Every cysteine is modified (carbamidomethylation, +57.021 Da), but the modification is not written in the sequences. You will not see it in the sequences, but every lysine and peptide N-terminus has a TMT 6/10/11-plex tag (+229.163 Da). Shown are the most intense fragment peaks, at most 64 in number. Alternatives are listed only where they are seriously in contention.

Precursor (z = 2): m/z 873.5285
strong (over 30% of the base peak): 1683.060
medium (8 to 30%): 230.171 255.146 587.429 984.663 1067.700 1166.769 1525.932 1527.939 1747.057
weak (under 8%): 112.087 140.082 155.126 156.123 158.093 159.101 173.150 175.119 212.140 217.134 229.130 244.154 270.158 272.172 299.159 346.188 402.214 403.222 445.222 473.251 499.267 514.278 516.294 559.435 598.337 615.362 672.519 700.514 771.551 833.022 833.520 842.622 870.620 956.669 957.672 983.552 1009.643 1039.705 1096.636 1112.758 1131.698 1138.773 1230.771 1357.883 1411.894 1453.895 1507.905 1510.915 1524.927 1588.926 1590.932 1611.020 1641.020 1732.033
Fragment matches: 175.119 y1, 272.172 y2, 516.294 y4, 615.362 y5, 587.429 b1, 700.514 b2, 771.551 b3, 870.620 b4, 984.663 b5, 1131.698 b6, 1230.771 b7, 158.093 y1-NH3, 255.146 y2-NH3, 402.214 y3-NH3, 499.267 y4-NH3, 598.337 y5-NH3, 1067.700 b6-CH4SO, 1166.769 b7-CH4SO, 559.435 a1, 672.519 a2, 842.622 a4, 956.669 a5, 112.087 immonium R-NH3, 230.171 cleaved tag
Ranking:
1. KLAVNM[Oxidation]VPFPR (confidence 99%)
Molecular formula: C75[13C]8H138N18[15N]2O18S; Error: -0.2 ppm; Matched intensity: 36%; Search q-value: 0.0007; Precursor neutral mass: 1745.042 Da

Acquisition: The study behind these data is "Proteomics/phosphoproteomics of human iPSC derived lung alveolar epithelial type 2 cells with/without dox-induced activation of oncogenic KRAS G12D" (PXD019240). The origin of the sample is Homo sapiens. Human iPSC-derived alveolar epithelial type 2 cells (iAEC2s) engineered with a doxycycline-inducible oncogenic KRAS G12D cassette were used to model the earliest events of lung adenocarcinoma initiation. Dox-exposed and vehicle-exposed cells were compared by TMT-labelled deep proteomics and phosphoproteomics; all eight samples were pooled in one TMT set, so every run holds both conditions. Recorded for this sample: strain: iPSC line with NKX2-1 GFP and SFTPC tdTomato reporters; material: iPSC-derived alveolar epithelial type 2 cells; genotype: doxycycline-inducible KRAS G12D in AAVS1; extract: whole proteome; tmt mix: doxycycline vs vehicle. The proteins underwent trypsin digestion. The spectra were recorded on Q Exactive HF-X. The software merged each recognised isotope cluster into one peak at charge 1.